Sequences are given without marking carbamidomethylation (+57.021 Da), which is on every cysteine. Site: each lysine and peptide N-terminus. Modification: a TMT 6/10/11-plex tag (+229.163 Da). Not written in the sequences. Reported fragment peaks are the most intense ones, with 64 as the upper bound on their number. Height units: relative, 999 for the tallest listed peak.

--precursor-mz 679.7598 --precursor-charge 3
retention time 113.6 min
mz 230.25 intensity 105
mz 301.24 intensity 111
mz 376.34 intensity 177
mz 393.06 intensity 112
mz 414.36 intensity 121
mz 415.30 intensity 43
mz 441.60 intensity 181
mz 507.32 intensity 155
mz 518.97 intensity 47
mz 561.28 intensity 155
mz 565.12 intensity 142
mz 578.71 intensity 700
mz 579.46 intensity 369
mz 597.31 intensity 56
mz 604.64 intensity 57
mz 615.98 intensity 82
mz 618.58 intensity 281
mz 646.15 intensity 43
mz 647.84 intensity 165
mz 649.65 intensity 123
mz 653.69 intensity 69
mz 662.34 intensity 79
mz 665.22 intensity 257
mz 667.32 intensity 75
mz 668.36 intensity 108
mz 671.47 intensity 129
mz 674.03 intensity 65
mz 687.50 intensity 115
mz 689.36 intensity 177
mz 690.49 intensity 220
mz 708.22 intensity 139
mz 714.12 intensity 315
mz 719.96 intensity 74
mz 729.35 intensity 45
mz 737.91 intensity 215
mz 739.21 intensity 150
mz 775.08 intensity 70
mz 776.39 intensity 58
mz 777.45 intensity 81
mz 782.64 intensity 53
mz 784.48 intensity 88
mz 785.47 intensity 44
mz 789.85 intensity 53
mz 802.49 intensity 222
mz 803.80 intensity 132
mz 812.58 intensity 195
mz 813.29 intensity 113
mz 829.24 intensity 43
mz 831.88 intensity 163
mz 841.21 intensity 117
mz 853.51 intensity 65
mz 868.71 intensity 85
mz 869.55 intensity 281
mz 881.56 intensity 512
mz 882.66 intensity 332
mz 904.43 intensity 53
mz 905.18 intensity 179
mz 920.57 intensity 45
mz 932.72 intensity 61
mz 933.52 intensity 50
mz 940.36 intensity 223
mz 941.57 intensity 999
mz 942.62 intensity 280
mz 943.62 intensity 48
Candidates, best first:
  ALFQIPTRPPPTLK | 0.99
PTMs: only the fixed ones
Formula: C91[13C]8H163N21[15N]2O22
Theoretical neutral mass: 2036.2552 Da
Precursor error: +1.2 ppm
Intensity explained: 35%
Bonds covered: 10 of 13
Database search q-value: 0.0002
Taxon: Paratrimastix pyriformis
Precursor neutral mass: 2036.258 Da
Order not fixed by the main ion series: P6-R8, P11-T12
Explained peaks:
578.71	b8++
881.56	y6
882.66	y6 M+1
618.58	y9++ or b9-H2O++
802.49	b5
812.58	y12++
376.34	y1
689.36	b4
561.28	b3
739.21	y11++
671.47	b4-H2O
414.36	b2
687.50	y4
301.24	b1
784.48	y5
775.08	b12++
415.30	b2 M+1

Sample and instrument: The sample originates from Paratrimastix pyriformis. Protein cleavage by trypsin. Instrument: Orbitrap Fusion (fragmentation by CID). Low-resolution MS/MS; allow 0.5 m/z on fragment masses.